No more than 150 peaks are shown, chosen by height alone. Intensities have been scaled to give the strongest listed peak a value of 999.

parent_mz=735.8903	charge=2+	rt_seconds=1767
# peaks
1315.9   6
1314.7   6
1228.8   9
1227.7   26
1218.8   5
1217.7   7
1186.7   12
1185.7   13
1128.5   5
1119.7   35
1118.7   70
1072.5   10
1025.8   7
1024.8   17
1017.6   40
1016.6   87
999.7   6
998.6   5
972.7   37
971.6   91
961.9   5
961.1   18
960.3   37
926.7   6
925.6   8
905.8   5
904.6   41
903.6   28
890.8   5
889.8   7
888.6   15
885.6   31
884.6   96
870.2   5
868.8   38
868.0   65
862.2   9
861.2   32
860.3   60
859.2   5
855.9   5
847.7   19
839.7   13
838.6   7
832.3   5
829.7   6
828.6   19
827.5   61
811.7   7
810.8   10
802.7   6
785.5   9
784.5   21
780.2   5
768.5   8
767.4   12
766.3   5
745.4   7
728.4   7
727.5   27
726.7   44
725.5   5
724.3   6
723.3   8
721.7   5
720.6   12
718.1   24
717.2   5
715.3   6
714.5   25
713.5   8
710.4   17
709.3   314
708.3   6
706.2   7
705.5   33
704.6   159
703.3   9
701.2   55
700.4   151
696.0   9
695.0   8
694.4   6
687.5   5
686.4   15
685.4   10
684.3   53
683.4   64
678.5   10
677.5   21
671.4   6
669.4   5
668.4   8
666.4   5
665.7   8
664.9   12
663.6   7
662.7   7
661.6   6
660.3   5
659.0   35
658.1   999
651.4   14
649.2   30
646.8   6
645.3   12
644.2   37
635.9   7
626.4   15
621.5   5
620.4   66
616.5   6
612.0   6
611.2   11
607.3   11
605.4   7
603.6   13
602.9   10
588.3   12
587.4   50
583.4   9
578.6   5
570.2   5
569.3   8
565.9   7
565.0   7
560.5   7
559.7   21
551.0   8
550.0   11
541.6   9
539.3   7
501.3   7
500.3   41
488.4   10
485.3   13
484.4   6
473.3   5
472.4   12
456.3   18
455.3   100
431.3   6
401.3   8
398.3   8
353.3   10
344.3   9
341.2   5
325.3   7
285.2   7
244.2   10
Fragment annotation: 658.1 = y12^2; 455.3 = y4; 884.6 = y8; 971.6 = y9; 1016.6 = b10; 1118.7 = y10; 827.5 = y7; 587.4 = b6; 500.3 = b5; 1017.6 = b10 isotope; 972.7 = y9 isotope; 1119.7 = y10 isotope; 885.6 = y8 isotope; 1227.7 = b12; 828.6 = y7 isotope; 456.3 = y4 isotope; 588.3 = b6 isotope; 1228.8 = b12 isotope; 501.3 = b5 isotope
Proposed sequence: GVPVFSGPFQPNPK (99%)
PTMs: none; Elemental formula: C70H103N17O18; Monoisotopic mass: 1469.7667 Da; Cleavages seen: 7 of 13; Precursor neutral mass: 1469.766 Da

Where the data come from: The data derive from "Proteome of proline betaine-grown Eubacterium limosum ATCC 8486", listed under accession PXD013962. Material from Eubacterium limosum was analysed. Sample details: strain: ATCC 8486; material: cells; medium: defined medium with 50 mM proline betaine; treatment: growth substrate proline betaine. Digestion protease: trypsin. Data were collected on Orbitrap Fusion. The fragment scans are low resolution (about ±0.5 m/z).